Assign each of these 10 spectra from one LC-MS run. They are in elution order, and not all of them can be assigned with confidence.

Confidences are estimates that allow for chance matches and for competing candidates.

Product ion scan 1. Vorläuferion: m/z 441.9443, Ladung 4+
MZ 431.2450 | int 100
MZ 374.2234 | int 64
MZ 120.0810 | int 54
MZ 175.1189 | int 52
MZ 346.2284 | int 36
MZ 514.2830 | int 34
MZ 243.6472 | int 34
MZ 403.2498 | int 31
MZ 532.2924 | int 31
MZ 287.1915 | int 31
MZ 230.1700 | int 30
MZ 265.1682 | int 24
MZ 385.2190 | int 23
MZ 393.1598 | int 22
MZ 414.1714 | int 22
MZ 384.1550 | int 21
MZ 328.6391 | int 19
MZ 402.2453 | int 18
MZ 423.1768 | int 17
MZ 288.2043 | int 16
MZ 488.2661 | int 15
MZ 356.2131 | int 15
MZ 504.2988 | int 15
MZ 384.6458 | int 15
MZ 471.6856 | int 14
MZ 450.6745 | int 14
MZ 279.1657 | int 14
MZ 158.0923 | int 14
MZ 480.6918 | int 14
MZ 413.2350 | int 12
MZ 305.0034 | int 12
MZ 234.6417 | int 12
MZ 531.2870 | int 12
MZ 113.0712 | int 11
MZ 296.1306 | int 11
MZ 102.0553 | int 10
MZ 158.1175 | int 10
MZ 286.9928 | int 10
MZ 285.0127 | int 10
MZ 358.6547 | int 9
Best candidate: [TMT6plex]-GSGTASDDEFENLR with a calcium ion in place of two protons (+37.947 Da); the site is not settled
Reliability: probable
Source protein: E3 ubiquitin-protein ligase HUWE1 (Huwe1, Q7TMY8)
Annotation: 102.06 -> imm E, 120.08 -> imm F, 158.09 -> y1-NH3, 175.12 -> y1, 230.17 -> intact tag, 287.19 -> b1, 288.20 -> y2, 346.23 -> a2, 356.21 -> b2-H2O, 374.22 -> b2, 385.22 -> y3-NH3, 402.25 -> y3, 403.25 -> a3, 413.24 -> b3-H2O, 414.17 -> y6-H2O 2+, 423.18 -> y6 2+, 431.25 -> b3, 471.69 -> y7-H2O 2+, 480.69 -> y7 2+, 504.30 -> a4, 514.28 -> b4-H2O, 531.29 -> y4, 532.29 -> b4

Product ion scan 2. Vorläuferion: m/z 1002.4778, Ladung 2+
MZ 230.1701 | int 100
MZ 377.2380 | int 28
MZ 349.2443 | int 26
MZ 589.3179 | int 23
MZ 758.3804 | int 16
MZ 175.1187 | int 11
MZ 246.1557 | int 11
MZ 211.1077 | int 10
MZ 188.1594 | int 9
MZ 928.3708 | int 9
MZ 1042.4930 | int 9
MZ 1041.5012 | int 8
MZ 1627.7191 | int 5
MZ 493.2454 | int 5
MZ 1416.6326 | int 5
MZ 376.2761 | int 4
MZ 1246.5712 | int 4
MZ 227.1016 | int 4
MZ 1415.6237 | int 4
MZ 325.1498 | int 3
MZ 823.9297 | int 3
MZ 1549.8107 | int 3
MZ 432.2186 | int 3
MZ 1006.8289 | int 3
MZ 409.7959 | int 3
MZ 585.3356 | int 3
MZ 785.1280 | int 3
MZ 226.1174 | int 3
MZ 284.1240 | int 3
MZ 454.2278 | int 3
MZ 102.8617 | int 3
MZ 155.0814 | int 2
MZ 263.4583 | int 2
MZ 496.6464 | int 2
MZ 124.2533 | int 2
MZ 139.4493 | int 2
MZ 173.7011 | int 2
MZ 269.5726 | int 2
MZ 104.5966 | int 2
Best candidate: [TMT6plex]-FPDASSEGPEPTQGEAR
Reliability: probable
Modified residues: a TMT 6/10/11-plex tag on the N-terminus
Calculated mass: 2002.9435 Da
Source protein: Caveolae-associated protein 1 (Cavin1, O54724)
Order not fixed by the main ion series: P2-D3, A4-E7, G8-E10, P11-Q13, G14-E15
Annotation: 155.08 -> internal-GP, 175.12 -> y1, 227.10 -> internal-PE, 230.17 -> intact tag, 246.16 -> y2, 284.12 -> internal-PDA, 349.24 -> a1, 377.24 -> b1, 432.22 -> y4, 589.32 -> b3, 758.38 -> y7, 1041.50 -> y10, 1246.57 -> b10, 1415.62 -> y14, 1416.63 -> y14 isotope, 1627.72 -> y16

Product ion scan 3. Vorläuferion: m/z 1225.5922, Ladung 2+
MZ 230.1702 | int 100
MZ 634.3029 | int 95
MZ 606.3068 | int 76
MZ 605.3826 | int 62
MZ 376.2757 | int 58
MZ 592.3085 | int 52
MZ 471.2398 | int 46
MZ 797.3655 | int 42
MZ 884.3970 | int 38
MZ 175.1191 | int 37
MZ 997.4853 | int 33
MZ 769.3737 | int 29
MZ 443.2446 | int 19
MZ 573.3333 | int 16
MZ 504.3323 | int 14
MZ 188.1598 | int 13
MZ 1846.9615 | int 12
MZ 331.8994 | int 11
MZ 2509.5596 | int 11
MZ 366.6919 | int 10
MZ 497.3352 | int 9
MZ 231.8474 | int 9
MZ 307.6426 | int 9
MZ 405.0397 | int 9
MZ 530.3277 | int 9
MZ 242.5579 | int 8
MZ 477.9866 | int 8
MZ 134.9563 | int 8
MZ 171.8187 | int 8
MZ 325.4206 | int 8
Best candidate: [TMT6plex]-D[Dehydrated]SGYYSLTAENSSGSDTQK[TMT6plex]
Reliability: outside chance
Could also be: [TMT6plex]-DS[Dehydrated]GYYSLTAENSSGSDTQK[TMT6plex] (outside chance)
Annotation for the leading candidate: 230.17 -> intact tag, 376.28 -> y1, 443.24 -> a3, 471.24 -> b3, 504.33 -> y2, 605.38 -> y3, 606.31 -> a4, 634.30 -> b4, 769.37 -> a5, 797.37 -> b5, 884.40 -> b6, 997.49 -> b7

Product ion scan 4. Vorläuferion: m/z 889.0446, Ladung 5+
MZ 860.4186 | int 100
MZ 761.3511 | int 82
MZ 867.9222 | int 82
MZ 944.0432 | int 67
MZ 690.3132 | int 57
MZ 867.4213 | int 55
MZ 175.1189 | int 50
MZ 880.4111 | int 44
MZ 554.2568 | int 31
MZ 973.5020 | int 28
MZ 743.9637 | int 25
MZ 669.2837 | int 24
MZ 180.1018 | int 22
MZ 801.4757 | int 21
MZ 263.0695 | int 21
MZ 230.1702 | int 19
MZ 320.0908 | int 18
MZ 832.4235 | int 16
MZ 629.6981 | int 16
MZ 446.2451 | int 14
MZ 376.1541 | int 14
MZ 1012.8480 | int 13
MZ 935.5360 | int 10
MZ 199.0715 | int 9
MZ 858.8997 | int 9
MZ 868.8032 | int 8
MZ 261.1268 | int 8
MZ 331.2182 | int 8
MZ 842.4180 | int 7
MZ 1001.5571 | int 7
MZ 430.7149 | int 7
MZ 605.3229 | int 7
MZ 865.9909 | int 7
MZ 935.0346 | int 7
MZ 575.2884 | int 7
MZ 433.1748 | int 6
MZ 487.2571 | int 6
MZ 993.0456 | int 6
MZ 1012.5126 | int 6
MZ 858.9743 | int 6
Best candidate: [TMT6plex]-TDEDAVLM[Oxidation]DGLTESDTASVNEN[Deamidated]GLDDSEK[TMT6plex]K[TMT6plex]PQRR at M+1
Reliability: probable
Modified residues: a TMT 6/10/11-plex tag on the N-terminus, oxidation on M8, deamidation on N22, a TMT 6/10/11-plex tag on K29 and a TMT 6/10/11-plex tag on K30
Calculated mass: 4439.1854 Da
Source protein: RNA-binding protein FXR1 (Fxr1, Q61584)
Order not fixed by the main ion series: M8-L11, T12-E21, G23-D25, S27-R33
Annotation: 175.12 -> y1, 230.17 -> intact tag, 261.13 -> internal-LM[Oxidation], 263.07 -> internal-M[Oxidation]D, 320.09 -> internal-M[Oxidation]DG, 331.22 -> b1, 376.15 -> internal-LM[Oxidation]D, 433.17 -> internal-LM[Oxidation]DG, 446.25 -> b2, 575.29 -> b3, 629.70 -> y12 3+, 690.31 -> b4, 743.96 -> y8 2+, 761.35 -> b5, 801.48 -> y9 2+, 832.42 -> a6, 860.42 -> b6, 935.03 -> y12-H2O 2+, 935.54 -> y12-NH3 2+, 944.04 -> y12 2+, 973.50 -> b7, 993.05 -> y13-NH3 2+, 1001.56 -> y13 2+, 1012.51 -> y23 3+, 1012.85 -> y23 3+ isotope

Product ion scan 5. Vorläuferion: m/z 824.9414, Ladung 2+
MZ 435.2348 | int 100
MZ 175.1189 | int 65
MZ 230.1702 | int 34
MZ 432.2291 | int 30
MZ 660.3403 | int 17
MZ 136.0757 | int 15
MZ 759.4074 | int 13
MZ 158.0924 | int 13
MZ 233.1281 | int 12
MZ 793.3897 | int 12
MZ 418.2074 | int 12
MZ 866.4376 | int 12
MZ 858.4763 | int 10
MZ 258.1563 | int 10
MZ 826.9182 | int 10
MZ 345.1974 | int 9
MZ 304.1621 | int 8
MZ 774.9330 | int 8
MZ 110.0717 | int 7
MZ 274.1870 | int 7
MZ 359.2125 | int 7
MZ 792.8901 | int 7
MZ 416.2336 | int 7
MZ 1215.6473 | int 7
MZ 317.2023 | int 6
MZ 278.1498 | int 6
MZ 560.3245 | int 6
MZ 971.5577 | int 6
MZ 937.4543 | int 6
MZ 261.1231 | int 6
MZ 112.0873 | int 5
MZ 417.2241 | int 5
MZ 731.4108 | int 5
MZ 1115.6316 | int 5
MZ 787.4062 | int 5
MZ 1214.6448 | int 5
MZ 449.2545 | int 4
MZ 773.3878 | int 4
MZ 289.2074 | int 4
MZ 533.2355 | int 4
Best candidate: [TMT6plex]-SDK[Succinyl]VVIQDPYR
Reliability: probable
Modified residues: a TMT 6/10/11-plex tag on the N-terminus and succinylation on K3
Calculated mass: 1647.8671 Da
Source protein: Titin (Ttn, A2ASS6)
Order not fixed by the main ion series: Q7-D8, P9-Y10
Annotation: 112.09 -> imm R-NH3, 136.08 -> imm Y, 158.09 -> y1-NH3, 175.12 -> y1, 230.17 -> intact tag, 233.13 -> internal-PY-CO, 261.12 -> internal-PY, 289.21 -> a1, 317.20 -> b1, 417.22 -> y3-H2O, 418.21 -> y3-NH3, 432.23 -> b2, 435.23 -> y3, 533.24 -> y4-NH3, 660.34 -> b3, 731.41 -> a4, 759.41 -> b4, 773.39 -> y6-H2O, 858.48 -> b5, 971.56 -> b6, 1214.64 -> b8, 1215.65 -> b8 isotope

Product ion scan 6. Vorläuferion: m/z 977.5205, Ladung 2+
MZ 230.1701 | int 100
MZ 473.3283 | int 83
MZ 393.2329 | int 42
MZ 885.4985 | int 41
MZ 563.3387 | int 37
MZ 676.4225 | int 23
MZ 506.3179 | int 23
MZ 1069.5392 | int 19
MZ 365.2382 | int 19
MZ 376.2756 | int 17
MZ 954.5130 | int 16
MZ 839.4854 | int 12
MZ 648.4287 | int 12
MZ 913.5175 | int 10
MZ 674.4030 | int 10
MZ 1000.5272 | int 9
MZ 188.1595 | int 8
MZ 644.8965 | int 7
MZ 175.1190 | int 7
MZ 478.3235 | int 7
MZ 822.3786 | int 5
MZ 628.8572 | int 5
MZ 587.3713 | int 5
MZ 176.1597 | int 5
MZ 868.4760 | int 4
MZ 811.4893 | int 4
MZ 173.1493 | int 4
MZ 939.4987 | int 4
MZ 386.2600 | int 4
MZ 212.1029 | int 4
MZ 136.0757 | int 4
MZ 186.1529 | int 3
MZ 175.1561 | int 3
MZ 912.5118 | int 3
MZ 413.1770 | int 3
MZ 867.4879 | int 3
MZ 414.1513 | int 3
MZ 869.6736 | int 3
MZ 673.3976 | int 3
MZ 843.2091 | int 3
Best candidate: [TMT6plex]-YLGLYN[Deamidated]DPNSNPK[TMT6plex]
Reliability: secure
Modified residues: a TMT 6/10/11-plex tag on the N-terminus, deamidation on N6 and a TMT 6/10/11-plex tag on K13
Calculated mass: 1953.0249 Da
Source protein: Electrogenic aspartate/glutamate antiporter SLC25A12, mitochondrial (Slc25a12, Q8BH59)
Order not fixed by the main ion series: P8-N9
Annotation: 136.08 -> imm Y, 212.10 -> internal-PN, 230.17 -> intact tag, 365.24 -> a1, 376.28 -> y1, 393.23 -> b1, 413.18 -> internal-PNSN, 473.33 -> y2, 478.32 -> a2, 506.32 -> b2, 563.34 -> b3, 587.37 -> y3, 648.43 -> a4, 674.40 -> y4, 676.42 -> b4, 811.49 -> a5, 839.49 -> b5, 867.49 -> y6-H2O, 868.48 -> y6-NH3, 885.50 -> y6, 954.51 -> b6, 1000.53 -> y7, 1069.54 -> b7

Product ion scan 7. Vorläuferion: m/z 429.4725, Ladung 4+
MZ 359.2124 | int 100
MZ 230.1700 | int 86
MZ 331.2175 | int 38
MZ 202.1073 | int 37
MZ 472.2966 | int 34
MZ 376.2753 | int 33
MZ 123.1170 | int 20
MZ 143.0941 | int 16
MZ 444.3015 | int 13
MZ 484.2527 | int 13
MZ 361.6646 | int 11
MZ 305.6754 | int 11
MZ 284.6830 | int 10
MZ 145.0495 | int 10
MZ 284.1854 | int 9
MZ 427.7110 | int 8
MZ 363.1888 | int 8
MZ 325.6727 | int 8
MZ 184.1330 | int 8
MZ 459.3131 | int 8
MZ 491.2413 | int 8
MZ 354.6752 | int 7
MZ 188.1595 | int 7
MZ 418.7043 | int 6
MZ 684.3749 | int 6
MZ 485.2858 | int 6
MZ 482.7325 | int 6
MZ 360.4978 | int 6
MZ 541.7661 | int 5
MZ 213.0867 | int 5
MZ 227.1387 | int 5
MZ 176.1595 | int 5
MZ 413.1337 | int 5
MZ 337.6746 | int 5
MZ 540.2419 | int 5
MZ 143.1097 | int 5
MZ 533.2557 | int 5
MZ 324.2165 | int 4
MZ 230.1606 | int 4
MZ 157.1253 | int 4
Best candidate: [TMT6plex]-ELPDLEDLM[Oxidation]K[TMT6plex] with a calcium ion in place of two protons (+37.947 Da) (unlocalised)
Reliability: outside chance
Annotation: 230.17 -> intact tag, 331.22 -> a1, 359.21 -> b1, 376.28 -> y1, 444.30 -> a2, 459.31 -> y2-CH4SO, 472.30 -> b2, 684.37 -> b4

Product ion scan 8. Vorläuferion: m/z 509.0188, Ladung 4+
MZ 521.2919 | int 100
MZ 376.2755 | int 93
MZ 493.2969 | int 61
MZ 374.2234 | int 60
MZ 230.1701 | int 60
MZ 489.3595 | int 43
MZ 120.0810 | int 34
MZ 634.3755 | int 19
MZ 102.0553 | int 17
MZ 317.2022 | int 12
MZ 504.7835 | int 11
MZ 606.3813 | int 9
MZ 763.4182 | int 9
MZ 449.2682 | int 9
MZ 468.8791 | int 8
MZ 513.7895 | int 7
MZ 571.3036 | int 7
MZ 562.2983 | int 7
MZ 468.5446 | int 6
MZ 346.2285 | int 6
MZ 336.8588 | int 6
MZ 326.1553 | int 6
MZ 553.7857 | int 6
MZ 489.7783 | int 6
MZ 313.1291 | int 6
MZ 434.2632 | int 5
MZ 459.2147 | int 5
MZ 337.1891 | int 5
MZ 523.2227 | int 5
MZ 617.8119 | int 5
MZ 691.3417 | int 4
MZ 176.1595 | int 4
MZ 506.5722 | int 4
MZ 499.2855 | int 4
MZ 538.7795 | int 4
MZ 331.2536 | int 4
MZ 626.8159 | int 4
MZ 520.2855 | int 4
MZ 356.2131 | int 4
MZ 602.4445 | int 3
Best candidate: [TMT6plex]-SGFIEEDELGSILK[TMT6plex] with a calcium ion in place of two protons (+37.947 Da); the site is not settled
Reliability: probable
Source protein: Parvalbumin alpha (Pvalb, P32848)
Annotation: 102.06 -> imm E, 120.08 -> imm F, 230.17 -> intact tag, 317.20 -> b1, 346.23 -> a2, 356.21 -> b2-H2O, 374.22 -> b2, 376.28 -> y1, 489.36 -> y2, 493.30 -> a3, 504.78 -> y7-H2O 2+, 513.79 -> y7 2+, 521.29 -> b3, 562.30 -> y8-H2O 2+, 571.30 -> y8 2+, 602.44 -> y3, 606.38 -> a4, 626.82 -> y9-H2O 2+, 634.38 -> b4, 691.34 -> y10-H2O 2+, 763.42 -> b5

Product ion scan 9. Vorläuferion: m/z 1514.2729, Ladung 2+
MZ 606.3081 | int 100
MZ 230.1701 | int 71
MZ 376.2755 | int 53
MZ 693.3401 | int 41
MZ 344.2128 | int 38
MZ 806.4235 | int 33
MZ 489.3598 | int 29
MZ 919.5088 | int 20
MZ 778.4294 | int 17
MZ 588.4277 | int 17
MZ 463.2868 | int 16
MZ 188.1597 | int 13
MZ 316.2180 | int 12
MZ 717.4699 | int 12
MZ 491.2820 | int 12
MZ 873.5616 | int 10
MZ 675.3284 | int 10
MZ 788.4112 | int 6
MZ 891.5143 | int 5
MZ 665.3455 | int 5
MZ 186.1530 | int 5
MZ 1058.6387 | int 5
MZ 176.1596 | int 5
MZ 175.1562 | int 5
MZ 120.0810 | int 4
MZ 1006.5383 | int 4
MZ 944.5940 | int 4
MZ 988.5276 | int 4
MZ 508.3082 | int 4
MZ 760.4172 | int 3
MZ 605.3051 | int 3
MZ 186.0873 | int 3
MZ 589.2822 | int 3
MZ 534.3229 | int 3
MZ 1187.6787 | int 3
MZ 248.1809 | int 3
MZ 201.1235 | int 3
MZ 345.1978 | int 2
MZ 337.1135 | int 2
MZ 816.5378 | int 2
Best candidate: [TMT6plex]-NFDSLISSNC[Carbamidomethyl]TEELENAGVEVLK[TMT6plex] at M+1
Reliability: secure
Modified residues: a TMT 6/10/11-plex tag on the N-terminus, carbamidomethylation on C10 and a TMT 6/10/11-plex tag on K23
Calculated mass: 3025.5320 Da
Source protein: Glutathione reductase, mitochondrial (Gsr, P47791)
Order not fixed by the main ion series: S8-L14
Annotation: 120.08 -> imm F, 186.09 -> internal-NA, 201.12 -> internal-SL, 230.17 -> intact tag, 316.22 -> a1, 344.21 -> b1, 376.28 -> y1, 463.29 -> a2, 489.36 -> y2, 491.28 -> b2, 588.43 -> y3, 589.28 -> b3-NH3, 606.31 -> b3, 665.35 -> a4, 675.33 -> b4-H2O, 693.34 -> b4, 717.47 -> y4, 778.43 -> a5, 788.41 -> b5-H2O, 806.42 -> b5, 816.54 -> y5, 873.56 -> y6, 891.51 -> a6, 919.51 -> b6, 944.59 -> y7, 988.53 -> b7-H2O, 1006.54 -> b7, 1058.64 -> y8, 1187.68 -> y9

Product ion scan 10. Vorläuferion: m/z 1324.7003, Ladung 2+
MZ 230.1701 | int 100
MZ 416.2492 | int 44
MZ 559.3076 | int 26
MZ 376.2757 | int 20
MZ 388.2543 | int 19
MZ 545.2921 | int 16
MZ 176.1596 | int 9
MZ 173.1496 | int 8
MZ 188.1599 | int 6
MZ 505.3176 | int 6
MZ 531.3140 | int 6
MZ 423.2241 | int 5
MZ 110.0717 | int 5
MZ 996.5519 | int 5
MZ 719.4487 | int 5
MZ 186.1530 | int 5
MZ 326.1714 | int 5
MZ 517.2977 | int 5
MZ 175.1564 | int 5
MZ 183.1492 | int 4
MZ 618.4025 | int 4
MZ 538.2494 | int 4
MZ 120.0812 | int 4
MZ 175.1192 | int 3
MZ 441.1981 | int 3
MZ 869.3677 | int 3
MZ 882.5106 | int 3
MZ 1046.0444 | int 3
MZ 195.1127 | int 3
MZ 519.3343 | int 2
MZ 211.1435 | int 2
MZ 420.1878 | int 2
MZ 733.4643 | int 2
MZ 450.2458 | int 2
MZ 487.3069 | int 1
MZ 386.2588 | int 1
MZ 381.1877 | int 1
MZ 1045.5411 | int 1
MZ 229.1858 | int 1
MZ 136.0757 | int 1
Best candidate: [TMT6plex]-WE[Methyl]PPLDDGGSEIINYTLEK[TMT6plex]
Reliability: outside chance
Could also be: [TMT6plex]-WEPPLDDGGSE[Methyl]IINYTLEK[TMT6plex] (outside chance)
Annotation for the leading candidate: 136.08 -> imm Y, 183.15 -> internal-PL-CO, 195.11 -> internal-PP, 211.14 -> internal-PL, 230.17 -> intact tag, 326.17 -> internal-PLD, 376.28 -> y1, 388.25 -> a1, 416.25 -> b1, 423.22 -> internal-PPLD, 441.20 -> internal-PLDD, 487.31 -> y2-H2O, 505.32 -> y2, 531.31 -> a2, 538.25 -> internal-PPLDD, 559.31 -> b2, 618.40 -> y3, 719.45 -> y4, 882.51 -> y5, 996.55 -> y6, 1045.54 -> y17 2+, 1046.04 -> y17 2+ isotope

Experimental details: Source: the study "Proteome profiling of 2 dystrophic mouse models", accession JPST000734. The sample was obtained from Mus musculus. The enzyme used for digestion was trypsin. Mass spectrometer: Q Exactive. Fragmentation method: HCD.